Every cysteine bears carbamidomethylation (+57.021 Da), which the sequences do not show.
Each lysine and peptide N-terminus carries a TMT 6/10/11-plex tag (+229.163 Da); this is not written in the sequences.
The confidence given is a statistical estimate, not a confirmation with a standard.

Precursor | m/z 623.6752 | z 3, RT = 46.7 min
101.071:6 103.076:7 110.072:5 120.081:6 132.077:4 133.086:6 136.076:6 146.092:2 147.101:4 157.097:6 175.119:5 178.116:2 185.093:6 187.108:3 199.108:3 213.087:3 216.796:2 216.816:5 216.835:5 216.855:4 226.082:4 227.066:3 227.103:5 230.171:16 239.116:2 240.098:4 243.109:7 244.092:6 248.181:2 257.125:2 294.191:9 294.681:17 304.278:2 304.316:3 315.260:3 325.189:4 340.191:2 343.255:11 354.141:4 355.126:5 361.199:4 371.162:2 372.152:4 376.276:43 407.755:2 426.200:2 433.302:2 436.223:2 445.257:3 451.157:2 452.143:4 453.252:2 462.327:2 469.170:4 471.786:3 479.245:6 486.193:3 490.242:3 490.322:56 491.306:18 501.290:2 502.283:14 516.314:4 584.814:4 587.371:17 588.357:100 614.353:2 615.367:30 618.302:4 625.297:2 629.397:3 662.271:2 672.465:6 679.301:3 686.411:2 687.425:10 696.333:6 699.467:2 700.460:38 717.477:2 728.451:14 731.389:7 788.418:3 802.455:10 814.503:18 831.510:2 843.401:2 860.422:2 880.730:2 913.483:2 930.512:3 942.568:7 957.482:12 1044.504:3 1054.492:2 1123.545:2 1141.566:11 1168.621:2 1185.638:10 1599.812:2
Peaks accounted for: y1 (175.119), y2 (361.199), y3 (490.242), y4 (618.302), y5 (731.389), y6 (860.422), y7 (957.482), y7++ (479.245), y8 (1044.504), y9 (1141.566), b3 (445.257), b4 (502.283), b5 (615.367), b6 (728.451), y6-NH3 (843.401), y9-H2O (1123.545), a5 (587.371), a6 (700.460), imm(Q) (101.071), tag ion (230.171)
First choice: GSAGLLPSPELQEWR, high
Error: +2.3 ppm
Explained intensity: 27%
Bonds covered: 12 of 14
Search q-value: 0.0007
Neutral mass: 1868.004 Da
Order not shown by the fragments: G1-A3

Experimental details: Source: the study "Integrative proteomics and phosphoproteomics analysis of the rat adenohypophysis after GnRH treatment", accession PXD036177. The sample analysed here came from Rattus norvegicus. Recorded for this sample: material: adenohypophysis; multiplexed conditions: negative control and GnRH (gonadorelin) treated. The enzyme used for digestion was trypsin. MS instrument: Q Exactive HF | fragmentation: HCD.